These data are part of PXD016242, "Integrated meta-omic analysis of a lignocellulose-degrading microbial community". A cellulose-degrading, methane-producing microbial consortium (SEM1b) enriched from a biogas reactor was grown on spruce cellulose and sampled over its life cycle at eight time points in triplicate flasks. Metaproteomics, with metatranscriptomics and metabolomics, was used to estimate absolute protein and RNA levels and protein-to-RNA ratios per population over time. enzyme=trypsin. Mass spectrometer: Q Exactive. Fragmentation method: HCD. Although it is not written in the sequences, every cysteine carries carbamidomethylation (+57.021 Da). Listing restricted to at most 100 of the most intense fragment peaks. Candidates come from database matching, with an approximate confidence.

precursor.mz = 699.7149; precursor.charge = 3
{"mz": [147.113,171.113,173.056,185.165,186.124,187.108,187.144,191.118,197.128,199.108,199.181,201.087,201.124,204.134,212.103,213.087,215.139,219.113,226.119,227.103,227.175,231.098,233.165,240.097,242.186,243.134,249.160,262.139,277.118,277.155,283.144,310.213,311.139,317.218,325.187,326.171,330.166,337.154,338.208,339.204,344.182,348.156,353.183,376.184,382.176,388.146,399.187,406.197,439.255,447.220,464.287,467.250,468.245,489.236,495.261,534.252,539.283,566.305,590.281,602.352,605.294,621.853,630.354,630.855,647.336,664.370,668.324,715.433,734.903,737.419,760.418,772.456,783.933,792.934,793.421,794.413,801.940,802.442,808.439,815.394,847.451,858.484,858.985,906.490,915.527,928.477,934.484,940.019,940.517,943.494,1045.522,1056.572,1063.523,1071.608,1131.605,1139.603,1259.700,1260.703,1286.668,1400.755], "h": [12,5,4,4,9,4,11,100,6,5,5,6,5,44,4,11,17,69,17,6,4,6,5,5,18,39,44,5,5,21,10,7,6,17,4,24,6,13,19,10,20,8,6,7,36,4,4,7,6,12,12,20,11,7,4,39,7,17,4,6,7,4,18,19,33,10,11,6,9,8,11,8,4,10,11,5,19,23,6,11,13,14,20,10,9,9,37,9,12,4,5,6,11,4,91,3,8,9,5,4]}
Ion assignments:
- y1+, 147.11
- y2+, 204.13
- y3+, 317.22
- y4+, 464.29
- y6+, 664.37
- y8+, 906.49
- y10+, 1131.61
- y10++, 566.31
- y11+, 1259.70
- y11++, 630.35
- y13++, 737.42
- y14++, 801.94
- y15++, 858.48
- y16++, 940.02
- b2+, 219.11
- b3+, 382.18
- b4+, 495.26
- y2-H2O+, 186.12
- y2-NH3+, 187.11
- y6-NH3+, 647.34
- y14-H2O++, 792.93
- a2+, 191.12
- int(IG), 171.11
- int(TL-CO), 187.14
- int(TL-H2O), 197.13
- int(EA), 201.09
- int(ET-H2O), 213.09
- int(TL), 215.14
- int(PQ), 226.12
- int(ET), 231.10
- int(LK), 242.19
- int(IE), 243.13
- int(YI-CO), 249.16
- int(EF), 277.12
- int(YI), 277.16
- int(FY-CO), 283.14
- int(FY), 311.14
- int(IET-H2O), 326.17
- int(PQL), 339.20
- int(IET), 344.18
- int(AEF), 348.16
- int(YIE), 406.20
- int(EFIG), 447.22
- int(PQLE), 468.25
- int(PQLEA), 539.28
- int(PQLEAE), 668.32
- y11++ iso1, 630.86
- y14++ iso1, 802.44
- y15++ iso1, 858.99
- y16++ iso1, 940.52
- y11+ iso1, 1260.70
Candidate: AFYIETLKPQLEAEFIGK [high, 99%]
Modifications: none | Monoisotopic mass: 2096.1194 Da | Share of listed intensity explained: 71% | Source protein: RNA 2',3'-cyclic phosphodiesterase (COPRO5265_0820, B5Y8R2) | Position in protein: 15-32 | Protein's organism: Coprothermobacter proteolyticus | Neutral mass: 2096.123 Da
Another precursor seems to contribute: TPEDALGLLDGGLK/2 at m/z 699.88, with b2+ 199.11, y6+ 602.35, y7+ 715.43, y8+ 772.46, y11+ 1071.61